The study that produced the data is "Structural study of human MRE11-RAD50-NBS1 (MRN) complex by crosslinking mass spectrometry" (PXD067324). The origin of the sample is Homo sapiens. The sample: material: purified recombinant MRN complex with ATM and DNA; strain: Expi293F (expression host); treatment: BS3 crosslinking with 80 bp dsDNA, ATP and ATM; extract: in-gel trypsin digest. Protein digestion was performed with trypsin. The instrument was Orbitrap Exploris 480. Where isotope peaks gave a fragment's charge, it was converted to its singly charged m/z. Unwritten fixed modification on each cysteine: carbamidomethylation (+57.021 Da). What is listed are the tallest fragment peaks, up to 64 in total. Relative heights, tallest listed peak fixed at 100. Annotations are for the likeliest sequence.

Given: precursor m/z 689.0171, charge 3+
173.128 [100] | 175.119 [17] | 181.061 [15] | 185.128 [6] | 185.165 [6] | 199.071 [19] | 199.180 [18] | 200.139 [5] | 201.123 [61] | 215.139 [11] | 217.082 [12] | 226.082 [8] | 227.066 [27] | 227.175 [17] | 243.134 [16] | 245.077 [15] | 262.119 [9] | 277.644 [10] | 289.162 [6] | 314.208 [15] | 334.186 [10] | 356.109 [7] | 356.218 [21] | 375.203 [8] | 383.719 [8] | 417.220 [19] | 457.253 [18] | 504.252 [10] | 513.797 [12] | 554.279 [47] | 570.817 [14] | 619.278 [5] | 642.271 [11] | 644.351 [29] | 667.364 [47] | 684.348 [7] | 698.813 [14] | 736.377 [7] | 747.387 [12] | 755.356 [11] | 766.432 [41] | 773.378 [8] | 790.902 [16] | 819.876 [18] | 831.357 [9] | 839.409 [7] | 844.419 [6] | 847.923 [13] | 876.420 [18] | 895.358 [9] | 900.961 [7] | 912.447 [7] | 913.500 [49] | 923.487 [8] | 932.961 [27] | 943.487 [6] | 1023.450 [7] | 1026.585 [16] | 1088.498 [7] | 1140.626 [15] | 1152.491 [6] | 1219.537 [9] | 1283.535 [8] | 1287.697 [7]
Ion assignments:
a2: 173.128
y1: 175.119
b2: 201.123
b3: 314.208
ILE internal: 356.218
y4: 504.252
y5: 619.278
y10²⁺: 642.271
y11²⁺: 698.813
y12²⁺: 755.356
y13²⁺: 819.876
y7-CH4SO: 831.357
y14-CH4SO²⁺: 844.419
y14²⁺: 876.420
y7: 895.358
y15-CH4SO²⁺: 900.961
y15²⁺: 932.961
y8: 1023.450
y9-CH4SO: 1088.498
y9: 1152.491
y10-CH4SO: 1219.537
y10: 1283.535
Proposed peptide: TVILEILMEKEM[Oxidation]DNSQR, 99%
Mods: oxidation on M12 | Theoretical neutral mass: 2064.0231 Da | Precursor mass error: +3.1 ppm | Bond coverage: 12 of 16 | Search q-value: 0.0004 | Protein: Serine-protein kinase ATM (ATM, Q13315) | Protein's organism: Homo sapiens | Observed mass: 2064.029 Da | Order not fixed by the main ion series: T1-V2, E11-M12, N14-Q16